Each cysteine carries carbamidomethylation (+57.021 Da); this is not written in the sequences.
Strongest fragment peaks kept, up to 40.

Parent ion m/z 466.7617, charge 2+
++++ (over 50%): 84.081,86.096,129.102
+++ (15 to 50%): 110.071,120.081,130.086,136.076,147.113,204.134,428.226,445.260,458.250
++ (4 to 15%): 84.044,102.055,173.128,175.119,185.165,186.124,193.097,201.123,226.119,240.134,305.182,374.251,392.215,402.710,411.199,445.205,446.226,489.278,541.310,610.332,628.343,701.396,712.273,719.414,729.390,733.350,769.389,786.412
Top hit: KDRIN[Deamidated]TGK
Est. probability: 0.99
Close rivals: nothing close
Mods: deamidation on N5
Formula: C38H69N13O14
Precursor error: +0.2 ppm
Matched intensity: 61%
Bond coverage: 4 of 7
Stretches of unproven order: D2-N5
Interpreted peaks: 84.08 = K-NH3 immonium, 86.10 = L/I immonium, 129.10 = y1-H2O, 130.09 = y1-NH3, 147.11 = y1, 186.12 = y2-H2O, 204.13 = y2, 226.12 = b2-H2O, 305.18 = y3, 402.71 = y7++, 458.25 = p-NH3++, 610.33 = b5-H2O, 628.34 = b5, 701.40 = a6, 729.39 = b6, 769.39 = b7-NH3, 786.41 = b7

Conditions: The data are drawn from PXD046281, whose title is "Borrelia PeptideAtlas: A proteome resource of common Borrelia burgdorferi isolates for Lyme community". The biological material was derived from Borreliella burgdorferi.